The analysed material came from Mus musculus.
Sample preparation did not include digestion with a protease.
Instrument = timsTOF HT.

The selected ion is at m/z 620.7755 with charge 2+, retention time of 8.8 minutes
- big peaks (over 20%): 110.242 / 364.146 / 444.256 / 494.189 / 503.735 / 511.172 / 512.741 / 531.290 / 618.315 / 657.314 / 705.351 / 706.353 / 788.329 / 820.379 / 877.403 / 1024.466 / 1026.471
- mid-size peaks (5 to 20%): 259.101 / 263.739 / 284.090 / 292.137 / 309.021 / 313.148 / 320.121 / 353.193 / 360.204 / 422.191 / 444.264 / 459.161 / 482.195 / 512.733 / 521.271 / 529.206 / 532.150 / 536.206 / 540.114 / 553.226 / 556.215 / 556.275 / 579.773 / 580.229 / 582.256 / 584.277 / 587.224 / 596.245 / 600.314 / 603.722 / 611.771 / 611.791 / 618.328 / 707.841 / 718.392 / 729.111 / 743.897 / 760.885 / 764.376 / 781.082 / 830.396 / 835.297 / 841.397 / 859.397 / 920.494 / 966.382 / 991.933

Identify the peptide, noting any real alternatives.
SEFGDSSSPATR
Match confidence: 0.99

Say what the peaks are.
int. FGD at 320.121, b3 at 364.146, y4 at 444.256, y10-H2O++ at 503.735, y10++ at 512.741, y5 at 531.290, b5 at 536.206, y6-H2O at 600.314, precursor-H2O++ at 611.771, y6 at 618.315, y7 at 705.351, y8 at 820.379, y9-H2O at 859.397, y9 at 877.403, y10 at 1024.466

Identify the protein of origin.
Fibrinogen alpha chain (Fga, E9PV24), residues 361 to 372; it is shared, with other genes numbering 1.